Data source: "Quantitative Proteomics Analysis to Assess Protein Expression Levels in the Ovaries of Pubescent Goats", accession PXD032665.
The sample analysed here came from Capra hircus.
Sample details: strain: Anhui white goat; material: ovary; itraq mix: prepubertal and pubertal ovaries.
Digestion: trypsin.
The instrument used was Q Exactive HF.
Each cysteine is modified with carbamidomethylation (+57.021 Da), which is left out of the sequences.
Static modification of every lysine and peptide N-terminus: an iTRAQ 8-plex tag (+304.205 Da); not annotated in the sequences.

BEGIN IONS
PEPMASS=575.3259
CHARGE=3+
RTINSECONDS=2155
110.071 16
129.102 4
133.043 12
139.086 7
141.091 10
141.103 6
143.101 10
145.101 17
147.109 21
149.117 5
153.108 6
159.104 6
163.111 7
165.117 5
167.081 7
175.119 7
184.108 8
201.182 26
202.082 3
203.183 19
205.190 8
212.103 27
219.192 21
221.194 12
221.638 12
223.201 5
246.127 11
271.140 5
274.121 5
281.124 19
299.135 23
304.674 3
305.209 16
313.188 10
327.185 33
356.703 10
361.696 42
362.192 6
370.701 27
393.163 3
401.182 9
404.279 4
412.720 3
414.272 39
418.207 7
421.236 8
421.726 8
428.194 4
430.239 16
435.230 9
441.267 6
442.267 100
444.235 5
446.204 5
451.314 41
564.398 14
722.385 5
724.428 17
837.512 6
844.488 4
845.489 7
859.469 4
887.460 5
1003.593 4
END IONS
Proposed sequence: HPNSFICLK (high, 99%)
Calculated mass: 1722.9701 Da
Error: -8.2 ppm
Cleavages seen: 7 of 8
Residues whose order the peaks leave open: P2-N3
Interpreted peaks: 451.314 y1+, 564.398 y2+, 724.428 y3+, 837.512 y4+, 442.267 b1+, 221.638 b1++, 327.185 b3++, 370.701 b4++, 887.460 b5+, 444.235 b5++, 722.385 b4-H2O+, 361.696 b4-H2O++, 435.230 b5-H2O++, 414.272 a1+, 859.469 a5+, 184.108 int. PN-CO, 202.082 int. NS, 212.103 int. PN, 246.127 int. IC-CO, 274.121 int. IC, 281.124 int. PNS-H2O, 299.135 int. PNS, 446.204 int. PNSF, 110.071 immonium H, 133.043 immonium C(cam), 305.209 whole tag